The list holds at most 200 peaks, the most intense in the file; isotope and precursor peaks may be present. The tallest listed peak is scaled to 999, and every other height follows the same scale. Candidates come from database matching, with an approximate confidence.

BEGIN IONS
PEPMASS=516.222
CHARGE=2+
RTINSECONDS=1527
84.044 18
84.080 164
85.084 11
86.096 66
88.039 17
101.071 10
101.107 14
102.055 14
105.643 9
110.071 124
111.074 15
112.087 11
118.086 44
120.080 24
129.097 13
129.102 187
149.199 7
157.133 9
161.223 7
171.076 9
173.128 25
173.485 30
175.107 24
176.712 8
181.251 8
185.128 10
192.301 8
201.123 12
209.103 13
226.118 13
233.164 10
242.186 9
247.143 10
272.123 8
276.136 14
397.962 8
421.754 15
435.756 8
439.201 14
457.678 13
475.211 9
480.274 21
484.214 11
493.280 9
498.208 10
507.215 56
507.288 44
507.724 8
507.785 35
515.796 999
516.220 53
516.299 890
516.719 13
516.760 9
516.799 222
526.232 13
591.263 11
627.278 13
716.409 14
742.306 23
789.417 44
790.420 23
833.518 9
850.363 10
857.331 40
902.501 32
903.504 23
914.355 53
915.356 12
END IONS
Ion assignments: 118.086 [y1 +V], 175.107 [y2 +G], 276.136 [b2 +KM(+15.99)], 439.201 [b3 +Y], 526.232 [b4 +S], 627.278 [b5 +T], 742.306 [b6 +D], 857.331 [b7 +D], 914.355 [b8 +G], 457.678 [b8++], 272.123 [y3-H2O], 101.107 [a1], 507.215 [p-H2O++], 516.220 [p++], 84.080 [immonium K-NH3], 88.039 [immonium D], 85.084 [immonium K-NH3 13C], 516.719 [p++ 13C], 915.356 [b8 13C]
Candidates, best first: {"KM(+15.99)YSTDDGV": "99%"}
Calculated monoisotopic mass: 1030.4277 Da | Intensity explained: 16% | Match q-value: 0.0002 | Organism: Homo sapiens | Measured neutral mass: 1030.429 Da | Order not shown by the fragments: K1-M2

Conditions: Species of origin: Homo sapiens. The sample: run type: fraction series; strain: SK-N-MC expressing HLA-A*02:01; material: cells; health: Ewing sarcoma; treatment: interferon gamma; dose: 100 IU/mL; time: 24 h; extract: HLA class I peptides (bb7.2 immunoprecipitation); fraction: 1. A protease was not used on the sample before the peptides were measured. Acquisition details: instrument Orbitrap Fusion, fragmentation HCD.